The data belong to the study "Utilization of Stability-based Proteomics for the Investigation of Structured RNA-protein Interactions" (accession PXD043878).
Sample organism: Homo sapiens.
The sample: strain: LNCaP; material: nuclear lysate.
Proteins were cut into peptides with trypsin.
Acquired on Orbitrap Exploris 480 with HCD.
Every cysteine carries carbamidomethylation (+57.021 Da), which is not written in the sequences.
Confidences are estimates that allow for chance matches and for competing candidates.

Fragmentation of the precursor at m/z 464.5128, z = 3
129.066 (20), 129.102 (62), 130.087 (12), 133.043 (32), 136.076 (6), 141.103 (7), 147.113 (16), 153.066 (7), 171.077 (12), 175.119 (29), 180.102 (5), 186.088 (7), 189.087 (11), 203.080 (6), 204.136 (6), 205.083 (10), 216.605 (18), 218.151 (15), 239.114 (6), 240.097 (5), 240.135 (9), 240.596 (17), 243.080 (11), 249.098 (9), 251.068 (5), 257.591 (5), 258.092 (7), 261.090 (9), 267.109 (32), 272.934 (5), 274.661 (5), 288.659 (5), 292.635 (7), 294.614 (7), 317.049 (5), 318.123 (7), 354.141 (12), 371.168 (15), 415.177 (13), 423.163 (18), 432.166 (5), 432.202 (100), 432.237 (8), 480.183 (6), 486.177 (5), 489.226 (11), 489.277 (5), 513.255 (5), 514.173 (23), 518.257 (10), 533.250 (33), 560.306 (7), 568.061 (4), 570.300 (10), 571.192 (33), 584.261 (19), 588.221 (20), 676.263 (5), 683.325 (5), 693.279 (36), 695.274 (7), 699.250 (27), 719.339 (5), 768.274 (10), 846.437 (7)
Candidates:
  HESCGQCTPCR: 0.99
Modifications: only the fixed ones | Monoisotopic mass: 1390.5176 Da | Precursor mass error: -0.8 ppm | Explained intensity: 48% | Bond coverage: 8 of 10 | Protein: NADH dehydrogenase [ubiquinone] flavoprotein 1, mitochondrial (NDUFV1, P49821) | Protein positions: 376-386 | Residues whose order the peaks leave open: H1-E2, P9-C10
Marked peaks: y3 at 432.202; y5 at 693.279; b5 at 571.192; y4 at 533.250; immonium C(cam) at 133.043; b2 at 267.109; y1 at 175.119; b6 at 699.250; b4 at 514.173; y3++ at 216.605; y3-NH3 at 415.177; b3 at 354.141; b2-H2O at 249.098; y2-NH3 at 318.123; int. PC at 258.092; int. GQ at 186.088; a2 at 239.114; a4 at 486.177; b4++ at 257.591